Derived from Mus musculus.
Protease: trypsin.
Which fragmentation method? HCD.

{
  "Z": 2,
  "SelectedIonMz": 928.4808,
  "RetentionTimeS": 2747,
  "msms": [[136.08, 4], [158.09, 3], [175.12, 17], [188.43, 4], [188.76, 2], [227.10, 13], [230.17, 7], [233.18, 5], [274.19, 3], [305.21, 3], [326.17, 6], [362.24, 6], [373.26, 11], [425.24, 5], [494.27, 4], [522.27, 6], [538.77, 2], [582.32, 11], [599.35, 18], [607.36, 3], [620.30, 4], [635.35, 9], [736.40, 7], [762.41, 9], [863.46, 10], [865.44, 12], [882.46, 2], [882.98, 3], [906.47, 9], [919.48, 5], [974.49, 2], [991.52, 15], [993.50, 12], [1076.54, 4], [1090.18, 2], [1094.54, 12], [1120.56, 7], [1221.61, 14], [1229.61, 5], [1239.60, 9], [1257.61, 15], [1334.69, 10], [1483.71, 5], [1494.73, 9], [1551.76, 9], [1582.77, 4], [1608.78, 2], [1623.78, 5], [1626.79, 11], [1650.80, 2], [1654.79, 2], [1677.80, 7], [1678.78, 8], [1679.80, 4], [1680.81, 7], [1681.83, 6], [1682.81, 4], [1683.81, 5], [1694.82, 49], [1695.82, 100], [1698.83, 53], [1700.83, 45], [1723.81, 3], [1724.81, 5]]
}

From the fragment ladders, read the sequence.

At charge 2+, a precursor m/z of 928.4808 gives a neutral mass of 1854.947 Da.

y ladder, starting at 19.018 for water plus a proton, read from the C-terminus:
y1 175.12: +156.10 = R
y2 274.19: +99.07 = V
y3 373.26: +99.07 = V
y5 599.35: +226.09 = tentatively E + P, order unknown
y6 762.41: +163.06 = Y
y7 863.46: +101.05 = T
y8 991.52: +128.06 = Q
y9 1120.56: +129.04 = E
y10 1221.61: +101.05 = T
y11 1334.69: +113.08 = L/I
y12 1494.73: +160.04 = C(+57.02)
From the last y ion to the whole peptide (MH+): 361.22 = G with the terminal +304.21

Starting from a proton (1.007), the b series reads from the N-terminus:
b1 362.24: +361.23 = G with the terminal +304.21
b2 522.27: +160.03 = C(+57.02)
b3 635.35: +113.08 = L/I
b4 736.40: +101.05 = T
b5 865.44: +129.04 = E
b6 993.50: +128.06 = Q
b7 1094.54: +101.04 = T
b8 1257.61: +163.07 = Y
b10 1483.71: +226.10 = tentatively E + P, order unknown
b11 1582.77: +99.06 = V
b12 1681.83: +99.06 = V
From the last b ion to the whole peptide (MH+, less water): 156.11 = R

Together the steps give (tmtpro)-GC(cam)LTEQTY[226.10]VVR, with each open stretch written as its mass. Any L could be I.

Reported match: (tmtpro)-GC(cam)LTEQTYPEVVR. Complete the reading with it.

The gap of 226.10 is PE, calculated 226.095.
Total: 1854.947 Da calculated, 1854.947 Da from the precursor.

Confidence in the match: 0.99
Explained peaks: 175.12 y1+; 274.19 y2+; 373.26 y3+; 599.35 y5+; 762.41 y6+; 863.46 y7+; 991.52 y8+; 1120.56 y9+; 1221.61 y10+; 1334.69 y11+; 1494.73 y12+; 362.24 b1+; 522.27 b2+; 635.35 b3+; 736.40 b4+; 865.44 b5+; 993.50 b6+; 1094.54 b7+; 1257.61 b8+; 1483.71 b10+; 1582.77 b11+; 1681.83 b12+; 158.09 y1-NH3+; 582.32 y5-NH3+; 974.49 y8-NH3+; 1076.54 b7-H2O+; 1239.60 b8-H2O+; 494.27 a2+; 607.36 a3+; 1229.61 a8+; 919.48 prec-H2O++; 227.10 internal PE; 326.17 internal PEV; 425.24 internal PEVV; 136.08 imm Y; 305.21 cleaved tag